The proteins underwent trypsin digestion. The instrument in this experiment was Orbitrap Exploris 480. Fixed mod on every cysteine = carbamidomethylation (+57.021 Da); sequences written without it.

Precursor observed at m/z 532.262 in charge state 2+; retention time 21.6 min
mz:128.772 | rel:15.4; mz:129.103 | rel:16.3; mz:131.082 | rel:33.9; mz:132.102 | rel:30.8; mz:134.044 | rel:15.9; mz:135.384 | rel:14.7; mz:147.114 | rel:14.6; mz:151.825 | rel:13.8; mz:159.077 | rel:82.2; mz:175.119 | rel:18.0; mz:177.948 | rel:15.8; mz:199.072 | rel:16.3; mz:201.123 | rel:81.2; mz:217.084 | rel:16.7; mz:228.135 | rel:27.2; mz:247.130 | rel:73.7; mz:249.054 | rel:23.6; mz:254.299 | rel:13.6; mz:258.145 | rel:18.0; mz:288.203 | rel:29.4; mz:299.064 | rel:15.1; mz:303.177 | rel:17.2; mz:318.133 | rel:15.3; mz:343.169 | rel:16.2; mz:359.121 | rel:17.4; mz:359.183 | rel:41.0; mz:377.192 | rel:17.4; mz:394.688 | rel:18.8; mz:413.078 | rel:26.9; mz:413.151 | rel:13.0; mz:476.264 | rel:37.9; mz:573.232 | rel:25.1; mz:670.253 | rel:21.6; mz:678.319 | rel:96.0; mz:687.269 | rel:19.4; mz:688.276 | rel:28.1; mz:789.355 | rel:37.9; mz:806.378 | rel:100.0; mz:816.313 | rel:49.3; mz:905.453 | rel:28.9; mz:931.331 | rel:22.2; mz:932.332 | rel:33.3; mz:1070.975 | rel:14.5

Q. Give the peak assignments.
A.
131.082 a2
159.077 b2
175.119 y1
258.145 b3
359.183 y2-H2O
377.192 y2
394.688 y6-H2O^2+
476.264 y3
678.319 y5
789.355 y6-NH3
806.378 y6
905.453 y7

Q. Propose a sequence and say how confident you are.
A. {"SAVQSDVW[+15.9949]R": 0.90}

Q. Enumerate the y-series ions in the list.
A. y1, y2, y3, y5, y6 and y7.

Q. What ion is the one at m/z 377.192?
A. Peak m/z 377.192 -> y2: the last 2 residues (WR), charge 1+.